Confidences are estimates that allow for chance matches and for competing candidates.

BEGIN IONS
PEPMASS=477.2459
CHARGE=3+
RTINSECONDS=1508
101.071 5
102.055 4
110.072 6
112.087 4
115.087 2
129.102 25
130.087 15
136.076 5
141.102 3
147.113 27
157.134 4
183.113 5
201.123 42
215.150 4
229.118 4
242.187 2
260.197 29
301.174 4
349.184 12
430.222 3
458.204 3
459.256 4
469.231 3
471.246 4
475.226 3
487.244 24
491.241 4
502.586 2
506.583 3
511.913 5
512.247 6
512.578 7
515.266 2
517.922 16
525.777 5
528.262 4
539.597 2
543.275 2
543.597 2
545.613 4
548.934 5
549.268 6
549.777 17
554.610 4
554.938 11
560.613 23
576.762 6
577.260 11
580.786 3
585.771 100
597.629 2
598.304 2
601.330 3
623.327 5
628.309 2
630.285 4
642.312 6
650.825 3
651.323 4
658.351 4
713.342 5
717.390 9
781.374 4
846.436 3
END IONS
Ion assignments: b11(2+) = 585.771; internal-DI-CO = 201.123; y2 = 260.197; y1 = 147.113; y1-H2O = 129.102; b5 = 487.244; y1-NH3 = 130.087; b11-NH3(2+) = 577.260; y6 = 717.390; b11-H2O(2+) = 576.762; b12(2+) = 642.312; b7 = 713.342; imm E = 102.055; precursor-H2O(3+) = 471.246; internal-DI = 229.118; b10(2+) = 528.262; imm R-NH3 = 112.087; y7 = 846.436; b4 = 430.222; internal-GERD = 458.204; b5-H2O = 469.231; y2-H2O = 242.187; y12-H2O(2+) = 628.309
Assignment: RLGCGPEGERDIK
Estimated confidence: high, 99%
Modifications: none
Formula: C58H100N20O20S
Theoretical neutral mass: 1428.7143 Da
Error: +1.1 ppm
Share of listed intensity explained: 61%
Backbone bonds with an ion: 7 of 12
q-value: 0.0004
Protein match: Protein kinase C beta type (Prkcb, P68404)
Neutral mass: 1428.716 Da

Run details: The sample was prepared from Mus musculus. Experimental condition: strain: C57BL/10J; extract: SDS lysate, MED FASP LysC and trypsin digest. Digest: trypsin. Tandem mass spectra were obtained on Q Exactive HF by means of HCD fragmentation.